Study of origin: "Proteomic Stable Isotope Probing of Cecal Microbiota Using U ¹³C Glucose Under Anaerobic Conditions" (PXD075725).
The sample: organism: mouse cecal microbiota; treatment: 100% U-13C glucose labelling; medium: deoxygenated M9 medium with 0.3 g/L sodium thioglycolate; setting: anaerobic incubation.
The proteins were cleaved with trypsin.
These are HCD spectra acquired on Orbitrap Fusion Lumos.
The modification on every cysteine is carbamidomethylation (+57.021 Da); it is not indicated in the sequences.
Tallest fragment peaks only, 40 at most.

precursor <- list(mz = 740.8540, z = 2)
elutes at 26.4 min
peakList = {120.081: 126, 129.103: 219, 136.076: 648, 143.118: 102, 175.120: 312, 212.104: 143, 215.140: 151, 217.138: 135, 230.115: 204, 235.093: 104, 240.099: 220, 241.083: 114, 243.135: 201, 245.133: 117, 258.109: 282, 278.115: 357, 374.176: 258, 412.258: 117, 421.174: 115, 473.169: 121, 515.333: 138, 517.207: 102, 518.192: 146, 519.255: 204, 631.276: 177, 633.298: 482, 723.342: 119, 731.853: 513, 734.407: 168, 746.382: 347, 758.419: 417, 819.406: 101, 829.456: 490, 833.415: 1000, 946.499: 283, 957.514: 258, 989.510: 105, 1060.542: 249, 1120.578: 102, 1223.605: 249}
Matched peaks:
136.076 → imm Y
175.120 → y1
230.115 → a2
240.099 → b2-H2O
241.083 → b2-NH3
258.109 → b2
278.115 → internal YN
421.174 → b3
517.207 → b4-H2O
518.192 → b4-NH3
519.255 → y5
631.276 → b5-NH3
633.298 → y6
731.853 → precursor-H2O 2+
746.382 → y7
833.415 → y8
946.499 → y9
1060.542 → y10
1223.605 → y11
Best hit: QEYNLSINGGTER
Est. probability: 0.99
Lower-ranked matches: none
Monoisotopic mass: 1479.6954 Da
Observed mass: 1479.693 Da
Residues the ladder does not order: Q1-E2, G9-E12
Further peaks fit a co-eluting peptide: STGNYQAGADLINR [z=2] - y4 515.333, y7 758.419, y8 829.456, y9 957.514, y10 1120.578